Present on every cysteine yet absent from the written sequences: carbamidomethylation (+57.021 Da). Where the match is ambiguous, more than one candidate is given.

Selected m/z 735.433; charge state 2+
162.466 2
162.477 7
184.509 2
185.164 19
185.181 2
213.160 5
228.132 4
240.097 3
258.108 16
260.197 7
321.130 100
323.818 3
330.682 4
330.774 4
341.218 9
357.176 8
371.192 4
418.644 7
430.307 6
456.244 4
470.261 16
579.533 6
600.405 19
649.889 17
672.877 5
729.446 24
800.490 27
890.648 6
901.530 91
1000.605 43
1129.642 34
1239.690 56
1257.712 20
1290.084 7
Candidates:
1. IVQEVTAEAVAVLK | 0.99
Modifications: none
Formula: C66H116N16O21
Calculated monoisotopic mass: 1468.8501 Da
Intensity explained: 71%
Order not shown by the fragments: I1-V2, A9-V10, A11-V12, L13-K14
Interpreted peaks:
  185.164 a2
  213.160 b2
  228.132 internal-VQ
  240.097 internal-QE-H2O
  258.108 internal-QE
  260.197 y2
  341.218 b3
  357.176 internal-VQE
  371.192 internal-AEAV
  430.307 y4
  456.244 internal-VQEV
  470.261 b4
  600.405 y6
  729.446 y7
  800.490 y8
  901.530 y9
  1000.605 y10
  1129.642 y11
  1239.690 y12-H2O
  1257.712 y12

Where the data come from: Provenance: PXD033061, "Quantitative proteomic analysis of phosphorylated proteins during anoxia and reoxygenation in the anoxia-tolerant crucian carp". Taxon: Carassius carassius. The sample: material: brain; extract: phosphopeptides (TiO2 enrichment). Protein cleavage by trypsin. Measured on Q Exactive.